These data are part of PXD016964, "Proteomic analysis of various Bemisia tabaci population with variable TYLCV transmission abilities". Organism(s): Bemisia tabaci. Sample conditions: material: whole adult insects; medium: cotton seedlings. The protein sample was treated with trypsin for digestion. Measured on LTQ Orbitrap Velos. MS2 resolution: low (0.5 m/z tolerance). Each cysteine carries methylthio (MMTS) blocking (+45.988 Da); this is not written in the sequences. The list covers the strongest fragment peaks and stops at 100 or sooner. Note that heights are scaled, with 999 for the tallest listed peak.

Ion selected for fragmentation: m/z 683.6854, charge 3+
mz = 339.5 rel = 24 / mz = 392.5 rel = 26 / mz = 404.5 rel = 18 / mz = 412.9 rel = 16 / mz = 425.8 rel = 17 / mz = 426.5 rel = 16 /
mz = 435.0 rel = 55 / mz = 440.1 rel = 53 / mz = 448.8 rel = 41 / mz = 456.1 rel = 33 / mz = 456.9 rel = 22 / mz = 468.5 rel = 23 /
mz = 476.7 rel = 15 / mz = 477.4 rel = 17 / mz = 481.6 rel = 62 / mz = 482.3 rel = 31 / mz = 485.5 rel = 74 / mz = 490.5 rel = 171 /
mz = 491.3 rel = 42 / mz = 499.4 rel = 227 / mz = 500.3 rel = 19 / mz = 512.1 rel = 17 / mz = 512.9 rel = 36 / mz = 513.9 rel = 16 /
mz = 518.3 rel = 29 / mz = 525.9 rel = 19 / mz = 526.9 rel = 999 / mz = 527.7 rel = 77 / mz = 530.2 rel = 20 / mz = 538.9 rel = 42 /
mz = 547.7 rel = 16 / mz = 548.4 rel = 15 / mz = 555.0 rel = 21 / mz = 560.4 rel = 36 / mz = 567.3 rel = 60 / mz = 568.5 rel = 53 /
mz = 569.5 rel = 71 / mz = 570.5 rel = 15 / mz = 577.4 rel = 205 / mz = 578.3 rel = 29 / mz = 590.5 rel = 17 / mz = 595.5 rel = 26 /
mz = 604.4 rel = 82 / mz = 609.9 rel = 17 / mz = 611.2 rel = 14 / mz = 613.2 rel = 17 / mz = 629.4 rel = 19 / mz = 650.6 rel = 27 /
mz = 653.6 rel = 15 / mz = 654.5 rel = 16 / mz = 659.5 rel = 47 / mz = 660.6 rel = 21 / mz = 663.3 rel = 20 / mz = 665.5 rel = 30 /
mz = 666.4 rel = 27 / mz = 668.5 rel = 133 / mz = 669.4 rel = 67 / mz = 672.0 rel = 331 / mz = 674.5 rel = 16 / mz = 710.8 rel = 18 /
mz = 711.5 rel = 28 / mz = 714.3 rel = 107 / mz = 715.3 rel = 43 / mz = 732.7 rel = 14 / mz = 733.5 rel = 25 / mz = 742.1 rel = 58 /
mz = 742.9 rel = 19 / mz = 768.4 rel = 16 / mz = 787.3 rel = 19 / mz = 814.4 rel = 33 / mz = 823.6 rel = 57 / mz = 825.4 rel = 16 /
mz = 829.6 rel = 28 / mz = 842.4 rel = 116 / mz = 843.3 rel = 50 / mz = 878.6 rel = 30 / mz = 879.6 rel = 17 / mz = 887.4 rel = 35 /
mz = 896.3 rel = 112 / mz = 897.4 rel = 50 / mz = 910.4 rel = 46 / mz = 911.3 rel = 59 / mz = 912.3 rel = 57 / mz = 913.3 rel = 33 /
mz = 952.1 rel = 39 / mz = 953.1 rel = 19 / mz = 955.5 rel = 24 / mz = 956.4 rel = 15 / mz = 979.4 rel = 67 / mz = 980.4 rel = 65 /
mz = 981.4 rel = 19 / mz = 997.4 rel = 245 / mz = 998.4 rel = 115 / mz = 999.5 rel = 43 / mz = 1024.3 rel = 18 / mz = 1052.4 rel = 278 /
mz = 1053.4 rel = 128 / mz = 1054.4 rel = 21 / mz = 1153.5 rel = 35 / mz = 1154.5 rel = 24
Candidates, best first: {"QYHSIGPITPLQFYQEK": "very high"}
Modifications: none
Elemental formula: C96H141N23O27
Explained intensity: 55%
Observed mass: 2048.034 Da
Stretches of unproven order: Q1-I8, Y14-Q15, E16-K17
Ion assignments:
m/z 448.8: b8++
m/z 490.5: b9-H2O++ or b9-NH3++
m/z 499.4: b9++
m/z 526.9: y8++
m/z 567.3: y4
m/z 577.4: y9++
m/z 604.4: b11++
m/z 668.5: b12++
m/z 714.3: y5
m/z 715.3: y5 13C
m/z 842.4: y6
m/z 843.3: y6 13C
m/z 887.4: b15++
m/z 896.3: b8
m/z 897.4: b8 13C
m/z 955.5: y7
m/z 956.4: y7 13C
m/z 997.4: b9
m/z 998.4: b9 13C
m/z 1052.4: y8
m/z 1053.4: y8 13C
m/z 1153.5: y9
m/z 1154.5: y9 13C